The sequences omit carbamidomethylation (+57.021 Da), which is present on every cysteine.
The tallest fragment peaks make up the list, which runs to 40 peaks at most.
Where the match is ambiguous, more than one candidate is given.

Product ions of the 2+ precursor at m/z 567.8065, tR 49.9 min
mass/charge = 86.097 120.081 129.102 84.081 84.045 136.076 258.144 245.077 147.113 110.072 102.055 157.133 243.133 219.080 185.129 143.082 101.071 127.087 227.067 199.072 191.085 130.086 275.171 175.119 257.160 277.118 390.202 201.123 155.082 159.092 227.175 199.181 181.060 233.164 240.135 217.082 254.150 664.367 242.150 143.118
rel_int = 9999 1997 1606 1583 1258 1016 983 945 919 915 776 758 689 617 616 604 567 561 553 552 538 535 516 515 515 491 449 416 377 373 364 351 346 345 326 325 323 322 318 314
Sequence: EDIIEFIQK (very high, 98%)
Modifications: none
Formula: C52H83N11O17
Calculated monoisotopic mass: 1133.5968 Da
Intensity explained: 73%
Measured neutral mass: 1133.598 Da
Order taken from the database: E1-D2, E5-I7
Identified fragments: 84.05 = immonium E-H2O, 84.08 = immonium K-NH3, 86.10 = immonium L/I, 101.07 = immonium Q, 102.06 = a1, 120.08 = immonium F, 129.10 = y1-H2O, 130.09 = y1-NH3, 147.11 = y1, 199.18 = II-CO internal, 217.08 = a2, 227.07 = b2-H2O, 227.18 = II internal, 242.15 = IQ internal, 243.13 = IE internal, 245.08 = b2, 257.16 = y2-H2O, 258.14 = y2-NH3, 275.17 = y2, 277.12 = EF internal, 390.20 = IEF internal, 664.37 = y5

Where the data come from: Digestion of the proteins employed trypsin. Fragmentation was carried out by HCD.